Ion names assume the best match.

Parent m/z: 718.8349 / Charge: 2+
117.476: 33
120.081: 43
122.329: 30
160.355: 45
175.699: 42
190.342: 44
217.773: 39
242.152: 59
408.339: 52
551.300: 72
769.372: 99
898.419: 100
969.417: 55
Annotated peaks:
ion	m/z
y5	551.300
y7 +AM[Oxidation]	769.372
y8 +E	898.419
internal LQ	242.152
imm F	120.081
Rank 1: [Gln->pyro-Glu]-QWLQEAM[Oxidation]SAAFR - very likely
Modifications: cyclisation to pyroglutamate on the N-terminus and oxidation on M7 | Formula: C64H93N17O19S | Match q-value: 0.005 | Organism: Homo sapiens | Residues the ladder does not order: Q1-Q4, A6-M7, S8-R12

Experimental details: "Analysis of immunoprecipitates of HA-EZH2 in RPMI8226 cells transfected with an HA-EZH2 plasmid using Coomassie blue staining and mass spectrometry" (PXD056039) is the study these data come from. The biological source of the sample is Homo sapiens. The study seeks proteins that interact with EZH2 in the multiple myeloma cell line RPMI8226. Cells transfected with HA-tagged EZH2 were immunoprecipitated with an anti-HA antibody, the precipitate separated by SDS-PAGE, and stained bands analysed by LC-MS/MS; the two runs appear to be search results for bands containing EZH2 and AP2alpha. Sample details: strain: RPMI8226; material: myeloma cell line immunoprecipitate; genotype: transfected with HA-EZH2 plasmid; treatment: anti-HA immunoprecipitation (bait HA-EZH2); extract: anti-HA immunoprecipitate, SDS-PAGE gel band, trypsin digest. Digestion enzyme: trypsin. Measured on LTQ Orbitrap (HCD).